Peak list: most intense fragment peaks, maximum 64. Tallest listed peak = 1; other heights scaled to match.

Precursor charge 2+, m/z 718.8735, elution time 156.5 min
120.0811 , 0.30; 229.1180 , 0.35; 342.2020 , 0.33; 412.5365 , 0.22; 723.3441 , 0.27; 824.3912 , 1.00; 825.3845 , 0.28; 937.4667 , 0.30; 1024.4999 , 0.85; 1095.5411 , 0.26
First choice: EVIASIM[+15.9949]NIGSSTV, likely, 65%
Peak assignments:
229.1180  b2
342.2020  b3
824.3912  y8
937.4667  y9
1024.4999  y10
1095.5411  y11

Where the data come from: The sample: organism: Thalassiosira pseudonana; strain: CCMP1335; material: whole cells; treatment: zinc added (no cobalt); time: log phase; medium: EDTA-buffered trace metal seawater medium. The digestion used trypsin. Instrument for these spectra: Q Exactive.